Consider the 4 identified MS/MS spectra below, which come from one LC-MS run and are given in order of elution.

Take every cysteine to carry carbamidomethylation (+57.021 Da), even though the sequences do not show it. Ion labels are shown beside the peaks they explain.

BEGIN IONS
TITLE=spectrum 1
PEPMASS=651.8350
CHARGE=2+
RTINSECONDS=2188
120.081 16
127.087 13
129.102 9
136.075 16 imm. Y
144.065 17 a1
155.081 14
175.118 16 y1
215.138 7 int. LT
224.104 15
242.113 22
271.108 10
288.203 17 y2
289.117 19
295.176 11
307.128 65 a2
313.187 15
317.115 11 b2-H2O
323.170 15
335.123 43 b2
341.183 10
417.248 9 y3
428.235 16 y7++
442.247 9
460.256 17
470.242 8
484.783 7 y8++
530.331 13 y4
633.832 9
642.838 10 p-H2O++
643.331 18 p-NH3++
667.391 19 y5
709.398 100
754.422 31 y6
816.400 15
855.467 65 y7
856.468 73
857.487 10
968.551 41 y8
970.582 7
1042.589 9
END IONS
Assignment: (ac)-EYLTSHLEIR
Conf.: 0.99
Could also be: n/a
Modified residues: acetylation on the N-terminus
Formula: C58H91N15O19
Monoisotopic mass: 1301.6616 Da
Precursor error: -4.7 ppm
Matched intensity: 50%
Species: Homo sapiens
Stretches of unproven order: E1-Y2

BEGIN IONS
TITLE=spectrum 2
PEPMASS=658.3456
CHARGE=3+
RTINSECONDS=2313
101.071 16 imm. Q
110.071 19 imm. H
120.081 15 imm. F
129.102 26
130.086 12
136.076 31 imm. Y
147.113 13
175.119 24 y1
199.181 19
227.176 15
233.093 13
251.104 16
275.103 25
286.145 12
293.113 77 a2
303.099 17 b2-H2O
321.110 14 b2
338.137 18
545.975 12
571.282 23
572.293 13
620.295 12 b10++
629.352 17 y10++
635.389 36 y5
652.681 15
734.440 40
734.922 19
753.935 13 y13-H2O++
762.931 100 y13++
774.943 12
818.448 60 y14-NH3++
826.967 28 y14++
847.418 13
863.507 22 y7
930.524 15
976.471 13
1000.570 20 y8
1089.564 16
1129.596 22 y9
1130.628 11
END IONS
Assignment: (ac)-DYQGPLKEHEVTIFVR
Conf.: 0.99
Could also be: n/a
Modified residues: acetylation on the N-terminus
Formula: C90H137N23O27
Monoisotopic mass: 1972.0054 Da
Precursor error: +4.8 ppm
Matched intensity: 59%
Species: Homo sapiens
Stretches of unproven order: D1-Y2, G4-L6, T12-V15

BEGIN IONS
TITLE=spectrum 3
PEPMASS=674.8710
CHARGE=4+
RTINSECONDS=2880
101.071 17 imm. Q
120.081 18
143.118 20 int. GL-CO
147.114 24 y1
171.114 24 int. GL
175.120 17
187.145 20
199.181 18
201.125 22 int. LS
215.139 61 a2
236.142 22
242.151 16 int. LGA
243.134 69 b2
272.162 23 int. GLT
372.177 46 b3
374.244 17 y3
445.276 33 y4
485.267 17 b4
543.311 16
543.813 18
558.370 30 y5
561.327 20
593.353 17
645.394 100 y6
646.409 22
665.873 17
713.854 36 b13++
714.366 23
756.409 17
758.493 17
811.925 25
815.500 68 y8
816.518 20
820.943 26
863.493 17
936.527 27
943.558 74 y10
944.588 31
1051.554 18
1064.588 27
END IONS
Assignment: IEELSVVNHAYNGLTLGAGLSLAQVK
Conf.: 0.90
Could also be: n/a
Modified residues: none
Formula: C120H198N32O38
Monoisotopic mass: 2695.4545 Da
Precursor error: +0.2 ppm
Matched intensity: 61%
Species: Homo sapiens
Stretches of unproven order: I1-E2, S5-G13, L14-L16, G17-A18, G19-L20, Q24-V25

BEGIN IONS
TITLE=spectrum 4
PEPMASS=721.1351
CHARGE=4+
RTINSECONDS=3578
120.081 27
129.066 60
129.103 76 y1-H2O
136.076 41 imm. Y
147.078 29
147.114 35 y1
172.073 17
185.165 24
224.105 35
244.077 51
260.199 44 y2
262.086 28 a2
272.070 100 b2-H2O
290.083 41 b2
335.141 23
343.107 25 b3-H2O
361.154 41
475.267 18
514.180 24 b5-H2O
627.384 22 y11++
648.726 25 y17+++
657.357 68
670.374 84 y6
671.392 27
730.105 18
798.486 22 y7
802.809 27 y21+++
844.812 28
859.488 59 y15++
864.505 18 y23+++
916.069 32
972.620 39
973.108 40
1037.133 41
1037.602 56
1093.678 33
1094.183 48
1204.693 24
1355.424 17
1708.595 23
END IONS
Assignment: ECANGYLELLDHVLLTLQKPSPELK via the M+1 peak
Conf.: 0.90
Could also be: n/a
Modified residues: only the fixed ones
Formula: C129H210N32O40S
Monoisotopic mass: 2879.5103 Da
Matched intensity: 45%
Species: Homo sapiens
Stretches of unproven order: E1-C2, A3-N4, G5-E8, D11-L14, L15-Q18, P20-E23

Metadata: The sample comes from Homo sapiens. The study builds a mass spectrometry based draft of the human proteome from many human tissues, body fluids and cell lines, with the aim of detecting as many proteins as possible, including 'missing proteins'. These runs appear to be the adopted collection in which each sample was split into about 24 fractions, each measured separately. Digestion of the proteins employed trypsin. Fragment ions were generated by HCD.